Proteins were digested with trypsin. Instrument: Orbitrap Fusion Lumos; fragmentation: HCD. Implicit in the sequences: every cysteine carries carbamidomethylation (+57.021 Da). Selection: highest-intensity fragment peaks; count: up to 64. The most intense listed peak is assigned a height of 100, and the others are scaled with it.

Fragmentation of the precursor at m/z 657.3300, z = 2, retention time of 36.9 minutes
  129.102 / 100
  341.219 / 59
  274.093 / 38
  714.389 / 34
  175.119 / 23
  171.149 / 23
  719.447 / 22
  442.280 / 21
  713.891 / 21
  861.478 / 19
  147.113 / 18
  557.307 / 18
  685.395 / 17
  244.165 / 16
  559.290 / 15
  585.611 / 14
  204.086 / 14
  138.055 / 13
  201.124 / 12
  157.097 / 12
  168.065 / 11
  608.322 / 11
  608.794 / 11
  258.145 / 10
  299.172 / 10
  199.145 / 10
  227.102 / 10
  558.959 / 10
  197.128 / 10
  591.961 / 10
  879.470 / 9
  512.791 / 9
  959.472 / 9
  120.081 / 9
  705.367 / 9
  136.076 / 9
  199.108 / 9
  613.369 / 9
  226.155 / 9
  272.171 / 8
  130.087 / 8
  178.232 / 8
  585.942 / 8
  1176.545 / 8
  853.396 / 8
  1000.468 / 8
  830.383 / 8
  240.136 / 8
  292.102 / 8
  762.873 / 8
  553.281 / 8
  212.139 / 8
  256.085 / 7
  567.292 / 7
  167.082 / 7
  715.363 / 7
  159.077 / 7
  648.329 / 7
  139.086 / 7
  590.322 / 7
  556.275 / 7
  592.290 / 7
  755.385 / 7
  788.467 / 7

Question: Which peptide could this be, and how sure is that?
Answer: VVDNS[Phospho]PPALPPK, 99%

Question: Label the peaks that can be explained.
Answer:
m/z 129.102: y(1)-18
m/z 130.087: y(1)-17
m/z 147.113: y(1)
m/z 171.149: a(2)
m/z 199.145: b(2)
m/z 226.155: y(2)-18
m/z 244.165: y(2)
m/z 341.219: y(3)
m/z 648.329: p-18^2
m/z 719.447: y(7)
m/z 788.467: y(8)-98

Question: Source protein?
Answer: CRK SH3-binding GNRP (Rapgef1, Q3UHC1), residues 293 to 304.

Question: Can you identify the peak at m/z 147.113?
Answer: m/z 147.113 corresponds to y(1), i.e. the last residue (K), charge 1+.

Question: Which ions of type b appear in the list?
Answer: b2.